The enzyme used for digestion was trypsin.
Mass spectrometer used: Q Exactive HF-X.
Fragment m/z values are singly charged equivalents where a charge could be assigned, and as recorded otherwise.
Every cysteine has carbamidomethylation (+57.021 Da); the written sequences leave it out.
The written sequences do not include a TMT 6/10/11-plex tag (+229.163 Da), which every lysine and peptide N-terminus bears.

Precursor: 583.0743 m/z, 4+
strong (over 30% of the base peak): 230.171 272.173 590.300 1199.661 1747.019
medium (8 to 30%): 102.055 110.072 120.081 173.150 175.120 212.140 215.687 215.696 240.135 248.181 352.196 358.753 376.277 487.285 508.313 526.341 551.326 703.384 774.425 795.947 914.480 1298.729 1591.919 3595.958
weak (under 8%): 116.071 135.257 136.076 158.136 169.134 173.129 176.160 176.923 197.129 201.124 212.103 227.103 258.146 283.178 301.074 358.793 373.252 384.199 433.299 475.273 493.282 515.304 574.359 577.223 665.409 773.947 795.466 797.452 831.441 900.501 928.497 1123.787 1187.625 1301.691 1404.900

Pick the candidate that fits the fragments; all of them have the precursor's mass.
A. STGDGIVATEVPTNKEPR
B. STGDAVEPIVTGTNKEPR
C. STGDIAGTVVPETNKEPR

C, that is, STGDIAGTVVPETNKEPR.

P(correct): 99%
Peak assignments: {"175.120": "y1", "272.173": "y2", "487.285": "y6++", "1199.661": "y8", "1298.729": "y9", "475.273": "b3", "590.300": "b4", "703.384": "b5", "774.425": "b6", "831.441": "b7", "914.480": "b8-H2O", "240.135": "internal GTV-H2O", "258.146": "internal GTV", "928.497": "internal PETNKE", "102.055": "immonium E", "230.171": "tag ion"}